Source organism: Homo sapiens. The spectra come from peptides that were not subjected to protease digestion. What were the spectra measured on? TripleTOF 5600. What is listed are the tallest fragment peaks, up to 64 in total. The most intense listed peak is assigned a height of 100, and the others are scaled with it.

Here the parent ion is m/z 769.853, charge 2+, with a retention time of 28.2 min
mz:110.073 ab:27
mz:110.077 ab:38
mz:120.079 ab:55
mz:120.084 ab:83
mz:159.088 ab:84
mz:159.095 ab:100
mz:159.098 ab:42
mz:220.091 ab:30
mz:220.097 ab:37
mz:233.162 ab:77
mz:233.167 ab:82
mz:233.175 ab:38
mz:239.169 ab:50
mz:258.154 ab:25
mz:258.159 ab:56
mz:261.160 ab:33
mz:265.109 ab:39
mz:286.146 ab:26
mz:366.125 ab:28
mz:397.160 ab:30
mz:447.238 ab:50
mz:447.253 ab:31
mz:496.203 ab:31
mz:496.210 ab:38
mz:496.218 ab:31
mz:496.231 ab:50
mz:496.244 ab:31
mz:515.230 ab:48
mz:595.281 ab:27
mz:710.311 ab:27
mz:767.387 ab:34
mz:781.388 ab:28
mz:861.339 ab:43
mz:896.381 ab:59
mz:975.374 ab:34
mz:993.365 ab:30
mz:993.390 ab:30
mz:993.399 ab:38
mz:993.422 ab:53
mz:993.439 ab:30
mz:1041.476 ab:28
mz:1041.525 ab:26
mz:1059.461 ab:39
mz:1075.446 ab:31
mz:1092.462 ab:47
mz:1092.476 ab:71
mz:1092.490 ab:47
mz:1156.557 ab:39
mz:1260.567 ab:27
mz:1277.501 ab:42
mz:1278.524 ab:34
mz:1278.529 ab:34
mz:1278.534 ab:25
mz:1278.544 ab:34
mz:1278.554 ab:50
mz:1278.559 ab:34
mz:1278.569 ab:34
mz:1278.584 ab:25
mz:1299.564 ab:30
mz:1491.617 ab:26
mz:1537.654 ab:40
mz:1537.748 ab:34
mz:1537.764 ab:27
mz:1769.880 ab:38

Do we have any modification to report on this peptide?
Modifications to report: none.

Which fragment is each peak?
{"y2": 220.091, "y9": 993.390, "y10": 1092.462, "y11": 1278.534, "b2": 261.160, "b3": 447.238, "b9": 1041.525, "b10": 1156.557, "y3-NH3": 366.125, "y8-NH3": 861.339, "y9-H2O": 975.374, "y10-NH3": 1075.446, "a2": 233.167, "imm H": 110.073, "imm F": 120.079}

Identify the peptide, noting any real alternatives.
* FIWVDGSHVDYSN - 0.99

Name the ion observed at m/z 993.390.
The ion observed at m/z 993.390 is y9. It represents the last 9 residues (DGSHVDYSN), charge 1+.

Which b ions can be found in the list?
b2, b3, b9 and b10.

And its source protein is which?
Low affinity immunoglobulin epsilon Fc receptor (FCER2, P06734), residues 232 to 244.